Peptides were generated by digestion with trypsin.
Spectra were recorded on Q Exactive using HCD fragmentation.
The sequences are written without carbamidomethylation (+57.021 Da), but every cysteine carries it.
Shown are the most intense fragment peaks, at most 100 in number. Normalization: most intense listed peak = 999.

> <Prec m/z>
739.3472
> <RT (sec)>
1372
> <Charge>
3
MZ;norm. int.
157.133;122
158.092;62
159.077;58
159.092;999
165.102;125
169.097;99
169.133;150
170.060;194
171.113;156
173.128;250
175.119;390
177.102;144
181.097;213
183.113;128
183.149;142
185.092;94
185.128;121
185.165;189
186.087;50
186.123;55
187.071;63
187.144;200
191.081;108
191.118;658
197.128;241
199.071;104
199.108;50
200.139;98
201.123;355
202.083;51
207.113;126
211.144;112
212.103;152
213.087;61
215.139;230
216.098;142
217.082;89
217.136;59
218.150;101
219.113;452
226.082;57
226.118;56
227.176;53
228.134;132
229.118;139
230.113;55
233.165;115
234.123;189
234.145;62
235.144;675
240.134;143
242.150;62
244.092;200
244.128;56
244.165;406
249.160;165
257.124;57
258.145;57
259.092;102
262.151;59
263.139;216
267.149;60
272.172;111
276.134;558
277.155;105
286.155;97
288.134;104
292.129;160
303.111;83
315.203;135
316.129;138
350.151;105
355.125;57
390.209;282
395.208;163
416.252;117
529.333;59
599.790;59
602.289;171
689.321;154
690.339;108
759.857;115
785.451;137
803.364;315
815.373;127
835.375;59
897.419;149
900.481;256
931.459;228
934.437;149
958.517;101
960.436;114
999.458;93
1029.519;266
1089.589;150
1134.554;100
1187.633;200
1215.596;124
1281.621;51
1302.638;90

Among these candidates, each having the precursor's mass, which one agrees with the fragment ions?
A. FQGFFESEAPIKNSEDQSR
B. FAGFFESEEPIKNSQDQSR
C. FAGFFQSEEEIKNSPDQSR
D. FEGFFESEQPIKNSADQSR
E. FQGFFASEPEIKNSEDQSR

Answer: C (FAGFFQSEEEIKNSPDQSR).

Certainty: 99%
Peak identities: 175.119 y1, 262.151 y2, 390.209 y3, 602.289 y5, 689.321 y6, 803.364 y7, 931.459 y8, 1302.638 y11, 759.857 y13++, 897.419 y15++, 999.458 y17++, 219.113 b2, 276.134 b3, 158.092 y1-NH3, 815.373 y14-NH3++, 191.118 a2